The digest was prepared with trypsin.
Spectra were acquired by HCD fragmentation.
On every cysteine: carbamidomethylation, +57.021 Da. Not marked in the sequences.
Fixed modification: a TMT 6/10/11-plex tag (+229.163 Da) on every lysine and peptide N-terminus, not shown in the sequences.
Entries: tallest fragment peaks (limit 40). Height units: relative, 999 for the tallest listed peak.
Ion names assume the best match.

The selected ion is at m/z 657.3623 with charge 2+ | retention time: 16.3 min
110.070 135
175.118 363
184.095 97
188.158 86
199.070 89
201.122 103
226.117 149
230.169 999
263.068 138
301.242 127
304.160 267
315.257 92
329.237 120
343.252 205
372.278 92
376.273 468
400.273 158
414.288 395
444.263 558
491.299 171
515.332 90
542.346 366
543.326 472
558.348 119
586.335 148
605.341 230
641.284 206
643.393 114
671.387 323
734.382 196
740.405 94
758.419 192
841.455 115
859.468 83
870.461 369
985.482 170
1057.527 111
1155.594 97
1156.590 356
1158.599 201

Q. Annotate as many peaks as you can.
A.
175.118 → y1 +R
304.160 → y2 +E
870.461 → y7
985.482 → y8 +D
329.237 → b1 +V
444.263 → b2 +D
543.326 → b3 +V
641.284 → y5-17
301.242 → a1
515.332 → a3
230.169 → whole tag

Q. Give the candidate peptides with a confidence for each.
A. VDVIPQEER
Confidence: 99%

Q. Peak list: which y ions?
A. y1, y2, y7 and y8.

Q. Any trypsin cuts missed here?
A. None present.

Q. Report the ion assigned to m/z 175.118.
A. Peak at m/z 175.118, assigned y1: the last residue (R), charge 1+.

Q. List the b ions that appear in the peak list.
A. b1, b2 and b3.